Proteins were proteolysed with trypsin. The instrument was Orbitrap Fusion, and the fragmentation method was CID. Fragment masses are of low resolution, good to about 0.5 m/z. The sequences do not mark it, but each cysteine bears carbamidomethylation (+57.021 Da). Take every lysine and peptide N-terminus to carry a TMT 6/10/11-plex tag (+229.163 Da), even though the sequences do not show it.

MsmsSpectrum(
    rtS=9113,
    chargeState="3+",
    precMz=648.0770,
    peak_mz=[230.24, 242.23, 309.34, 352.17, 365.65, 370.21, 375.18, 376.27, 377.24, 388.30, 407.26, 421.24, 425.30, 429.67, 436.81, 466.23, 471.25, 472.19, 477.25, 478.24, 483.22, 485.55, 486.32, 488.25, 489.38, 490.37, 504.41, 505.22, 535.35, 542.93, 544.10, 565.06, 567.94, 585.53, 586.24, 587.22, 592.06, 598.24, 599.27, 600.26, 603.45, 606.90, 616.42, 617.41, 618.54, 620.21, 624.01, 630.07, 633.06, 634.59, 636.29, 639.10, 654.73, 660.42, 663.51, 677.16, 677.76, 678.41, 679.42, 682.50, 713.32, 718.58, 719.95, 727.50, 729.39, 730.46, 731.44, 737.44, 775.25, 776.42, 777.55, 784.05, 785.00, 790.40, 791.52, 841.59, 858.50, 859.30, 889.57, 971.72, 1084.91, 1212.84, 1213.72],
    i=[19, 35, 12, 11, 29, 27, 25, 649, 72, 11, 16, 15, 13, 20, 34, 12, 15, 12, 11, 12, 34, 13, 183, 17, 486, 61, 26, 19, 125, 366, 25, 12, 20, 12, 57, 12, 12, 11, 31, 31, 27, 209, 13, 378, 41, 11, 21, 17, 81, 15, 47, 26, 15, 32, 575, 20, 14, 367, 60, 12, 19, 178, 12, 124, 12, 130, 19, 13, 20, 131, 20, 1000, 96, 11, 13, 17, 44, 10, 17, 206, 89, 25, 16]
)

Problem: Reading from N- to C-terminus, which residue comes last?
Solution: Lysine (K)

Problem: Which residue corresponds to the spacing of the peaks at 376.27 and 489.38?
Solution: For a gap of 113.11, the match is leucine or isoleucine (L/I), with residue mass 113.08.

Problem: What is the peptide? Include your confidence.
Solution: FTSLPPVLQLQLK
Match confidence: 99%
Runners-up: n/a

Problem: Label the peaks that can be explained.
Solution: 376.27 [y1]; 663.51 [b10 2+]; 489.38 [y2]; 617.41 [y3]; 678.41 [b4]; 542.93 [b8 2+]; 606.90 [b9 2+]; 971.72 [y6 or b7]; 486.32 [y6 2+ or b7 2+]; 718.58 [b11-H2O 2+]; 730.46 [y4]; 727.50 [b11 2+]; 633.06 [y9 2+]; 490.37 [y2 13C]; 679.42 [b4 13C]; 858.50 [y5]; 618.54 [y3 13C]; 436.81 [b6 2+]; 660.42 [b4-H2O]; 1212.84 [b9]; 731.44 [y4 13C]; 1213.72 [b9 13C]

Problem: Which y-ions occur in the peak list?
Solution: y1, y2, y3, y4, y5 and y9.